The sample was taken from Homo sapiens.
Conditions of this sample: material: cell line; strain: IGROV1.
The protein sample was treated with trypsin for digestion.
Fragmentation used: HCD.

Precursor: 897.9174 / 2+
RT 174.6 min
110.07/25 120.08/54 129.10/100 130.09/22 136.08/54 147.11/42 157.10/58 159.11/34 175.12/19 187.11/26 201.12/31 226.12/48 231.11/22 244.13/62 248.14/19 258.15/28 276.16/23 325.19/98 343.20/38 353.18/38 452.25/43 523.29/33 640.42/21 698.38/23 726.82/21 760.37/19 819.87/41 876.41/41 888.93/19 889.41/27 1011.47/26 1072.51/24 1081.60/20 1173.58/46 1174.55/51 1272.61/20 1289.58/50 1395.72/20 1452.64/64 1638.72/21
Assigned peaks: y1 = 147.11, y2 = 276.16, y8 = 1011.47, y9 = 1174.55, y10 = 1289.58, y11 = 1452.64, y11 2+ = 726.82, y13 = 1638.72, y13 2+ = 819.87, b1 = 157.10, b2 = 244.13, b3 = 343.20, y1-NH3 = 130.09, y2-H2O = 258.15, b2-H2O = 226.12, b3-H2O = 325.19, a1 = 129.10, p-NH3 2+ = 889.41, SV-CO internal = 159.11, SV internal = 187.11, immonium F = 120.08, immonium Y = 136.08
Peptide: (carb)-ISVYDYDTFTRDEK
Chance of being right: 99%
Could also be: -
Chemical formula: C79H115N19O29; Monoisotopic mass: 1793.8108 Da; Error: +5.3 ppm; Intensity explained: 67%; Bonds covered: 8 of 13; Protein match: Myoferlin (MYOF, Q9NZM1); Residues: 1620-1633; Residues whose order the peaks leave open: D7-D12